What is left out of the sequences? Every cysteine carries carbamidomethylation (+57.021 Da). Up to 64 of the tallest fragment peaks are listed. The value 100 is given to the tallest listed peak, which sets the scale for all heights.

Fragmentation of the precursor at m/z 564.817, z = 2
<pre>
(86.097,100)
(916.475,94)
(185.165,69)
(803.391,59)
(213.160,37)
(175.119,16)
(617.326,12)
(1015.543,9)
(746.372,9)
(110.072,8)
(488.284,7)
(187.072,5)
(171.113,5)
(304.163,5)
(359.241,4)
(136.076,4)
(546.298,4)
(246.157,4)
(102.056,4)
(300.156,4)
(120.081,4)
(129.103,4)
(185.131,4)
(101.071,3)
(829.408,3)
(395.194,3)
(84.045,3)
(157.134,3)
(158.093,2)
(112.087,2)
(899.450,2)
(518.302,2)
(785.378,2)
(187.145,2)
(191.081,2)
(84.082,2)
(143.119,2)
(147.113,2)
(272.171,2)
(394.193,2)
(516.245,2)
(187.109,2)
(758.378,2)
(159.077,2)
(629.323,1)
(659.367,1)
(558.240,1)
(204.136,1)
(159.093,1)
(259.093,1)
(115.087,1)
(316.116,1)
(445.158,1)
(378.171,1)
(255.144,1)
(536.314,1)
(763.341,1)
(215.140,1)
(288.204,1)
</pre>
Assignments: y1 175.119, y2 246.157, y3 359.241, y4 488.284, y5 617.326, y6 746.372, y7 803.391, y8 916.475, y9 1015.543, b2 213.160, y1-17 158.093, y7-18 785.378, y8-17 899.450, a2 185.165, internal-LG-28 143.119, internal-LA-28 157.134, internal-GE-28 159.077, internal-LG 171.113, internal-LA 185.131, internal-GE 187.072, internal-EE 259.093, internal-LGE 300.156, internal-GEE 316.116, internal-GEEE 445.158, Imm-E-18 84.045, Imm-L/I 86.097, Imm-E 102.056, Imm-R-17 112.087
Top candidate: IVLGEEELAR
How sure: confident
Modifications: none
Elemental formula: C49H85N13O17
Bonds covered: 9 of 9
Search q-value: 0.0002
Taxon: Streptomyces rimosus
Neutral mass: 1127.619 Da
Order taken from the database: none

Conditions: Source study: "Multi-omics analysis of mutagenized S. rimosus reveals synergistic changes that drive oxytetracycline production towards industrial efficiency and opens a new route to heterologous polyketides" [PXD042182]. The sample was sourced from Streptomyces rimosus subsp. rimosus. Sample conditions: material: cells. The enzyme used for digestion was trypsin. Spectra were acquired on Q Exactive HF. The peak lists were processed by MaxQuant, which moves fragments of known charge to their 1+ m/z.